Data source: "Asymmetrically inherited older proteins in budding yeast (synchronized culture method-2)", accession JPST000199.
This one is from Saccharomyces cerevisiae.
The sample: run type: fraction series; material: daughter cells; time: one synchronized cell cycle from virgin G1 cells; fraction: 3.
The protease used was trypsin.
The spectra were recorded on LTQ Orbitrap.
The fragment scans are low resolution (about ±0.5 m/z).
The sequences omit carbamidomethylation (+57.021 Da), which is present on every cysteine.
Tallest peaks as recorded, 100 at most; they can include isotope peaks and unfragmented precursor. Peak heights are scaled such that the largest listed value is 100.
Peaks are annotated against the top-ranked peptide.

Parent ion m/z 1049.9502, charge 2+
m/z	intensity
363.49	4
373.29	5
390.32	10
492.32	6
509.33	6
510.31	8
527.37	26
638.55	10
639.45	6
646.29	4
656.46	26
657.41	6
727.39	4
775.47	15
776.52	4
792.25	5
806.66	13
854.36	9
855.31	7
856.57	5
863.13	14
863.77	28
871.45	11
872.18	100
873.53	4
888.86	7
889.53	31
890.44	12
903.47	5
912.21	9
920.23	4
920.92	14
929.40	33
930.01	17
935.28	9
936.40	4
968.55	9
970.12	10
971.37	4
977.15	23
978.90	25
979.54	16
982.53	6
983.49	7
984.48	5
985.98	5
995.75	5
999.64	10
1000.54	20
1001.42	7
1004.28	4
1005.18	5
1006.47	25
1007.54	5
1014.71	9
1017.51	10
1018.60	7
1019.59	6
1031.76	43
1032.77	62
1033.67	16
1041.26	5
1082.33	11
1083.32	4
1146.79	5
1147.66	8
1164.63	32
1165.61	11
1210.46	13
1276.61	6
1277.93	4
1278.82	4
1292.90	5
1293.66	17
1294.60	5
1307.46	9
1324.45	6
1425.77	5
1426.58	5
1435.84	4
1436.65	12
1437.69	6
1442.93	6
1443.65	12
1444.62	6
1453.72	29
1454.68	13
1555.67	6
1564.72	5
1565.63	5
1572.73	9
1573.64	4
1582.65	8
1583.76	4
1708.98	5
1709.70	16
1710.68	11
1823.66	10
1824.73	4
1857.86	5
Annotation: 775.47 = y6 | 889.53 = y7 | 1017.51 = y8 | 509.33 = y8^2+ | 1164.63 = y9 | 1293.66 = y10 | 1453.72 = y11 | 727.39 = y11^2+ | 872.18 = y13^2+ | 1857.86 = y14 | 929.40 = y14^2+ | 978.90 = y15^2+ | 1014.71 = y16^2+ | 646.29 = b6 | 935.28 = b8 | 1082.33 = b9 | 1210.46 = b10 | 1324.45 = b11 | 871.45 = y7-18 | 999.64 = y8-18 | 1000.54 = y8-17 | 1147.66 = y9-17 | 1276.61 = y10-17 | 638.55 = y10-18^2+ | 1436.65 = y11-17 | 1564.72 = y12-18 | 1565.63 = y12-17 | 863.13 = y13-18^2+ | 970.12 = y15-18^2+ | 1307.46 = b11-17 | 776.52 = y6 iso1 | 890.44 = y7 iso1 | 936.40 = b8 iso1 | 1001.42 = y8-17 iso1 | 1018.60 = y8 iso1 | 1083.32 = b9 iso1 | 1165.61 = y9 iso1 | 1294.60 = y10 iso1 | 1454.68 = y11 iso1
Putative peptide: AAVDCECEFQNLEHNEK(+6.02)
ID confidence: 0.99
Theoretical neutral mass: 2097.8827 Da
Precursor mass error: +1.5 ppm
Intensity explained: 47%
Neutral mass: 2097.886 Da